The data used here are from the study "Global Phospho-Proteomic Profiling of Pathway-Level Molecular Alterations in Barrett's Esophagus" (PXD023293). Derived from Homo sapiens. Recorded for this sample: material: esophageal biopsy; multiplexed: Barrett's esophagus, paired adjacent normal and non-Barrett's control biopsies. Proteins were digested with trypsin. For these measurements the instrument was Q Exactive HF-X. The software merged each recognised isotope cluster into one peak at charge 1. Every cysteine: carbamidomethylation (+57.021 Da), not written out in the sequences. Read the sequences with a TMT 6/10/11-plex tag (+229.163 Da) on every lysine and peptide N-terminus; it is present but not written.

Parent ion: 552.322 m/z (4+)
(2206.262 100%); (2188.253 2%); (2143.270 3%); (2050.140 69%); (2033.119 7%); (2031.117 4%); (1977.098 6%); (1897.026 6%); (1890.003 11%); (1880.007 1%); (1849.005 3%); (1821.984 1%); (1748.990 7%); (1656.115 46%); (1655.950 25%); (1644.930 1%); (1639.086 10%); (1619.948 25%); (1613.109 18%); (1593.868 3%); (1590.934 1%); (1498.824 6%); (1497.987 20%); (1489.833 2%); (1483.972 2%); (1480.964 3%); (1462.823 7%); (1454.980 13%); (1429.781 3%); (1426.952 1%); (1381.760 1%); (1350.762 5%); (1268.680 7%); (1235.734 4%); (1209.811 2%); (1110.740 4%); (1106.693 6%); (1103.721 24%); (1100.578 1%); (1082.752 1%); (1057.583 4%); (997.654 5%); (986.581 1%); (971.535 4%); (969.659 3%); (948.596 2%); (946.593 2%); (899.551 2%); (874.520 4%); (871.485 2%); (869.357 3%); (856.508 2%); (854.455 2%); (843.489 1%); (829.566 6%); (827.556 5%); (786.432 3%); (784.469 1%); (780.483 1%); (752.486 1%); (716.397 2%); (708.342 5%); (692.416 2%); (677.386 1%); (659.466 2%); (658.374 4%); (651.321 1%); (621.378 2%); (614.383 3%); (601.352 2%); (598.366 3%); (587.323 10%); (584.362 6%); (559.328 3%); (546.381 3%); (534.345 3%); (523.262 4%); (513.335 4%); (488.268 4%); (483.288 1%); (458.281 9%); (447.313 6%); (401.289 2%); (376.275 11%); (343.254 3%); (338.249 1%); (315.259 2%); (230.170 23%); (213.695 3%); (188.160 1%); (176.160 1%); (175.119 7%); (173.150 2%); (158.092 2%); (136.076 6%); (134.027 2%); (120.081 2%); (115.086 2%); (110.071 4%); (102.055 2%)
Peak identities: 102.055 = immonium E; 230.170 = intact tag; 315.259 = a1; 343.254 = b1; 376.275 = y1; 447.313 = y2; 458.281 = b2; 534.345 = y3; 559.328 = a3; 587.323 = b3; 621.378 = y4; 692.416 = y5; 856.508 = b5; 871.485 = b12-H2O 2+; 971.535 = b6; 1100.578 = b7; 1106.693 = y7; 1235.734 = y8; 1350.762 = y9; 1489.833 = y10-NH3; 1619.948 = y11; 1748.990 = y12; 2206.262 = p
Sequence: LDELRDEGKASSAK (confidence 0.99)
Mods: only the fixed ones
Chemical formula: C86[13C]12H167N22[15N]3O31
Theoretical neutral mass: 2205.2573 Da
Explained intensity: 35%
Backbone bonds with an ion: 11 of 13
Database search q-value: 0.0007
Protein match: Albumin (ALB, P02768)
Position in protein: 206-219
Species: Homo sapiens
Observed mass: 2205.259 Da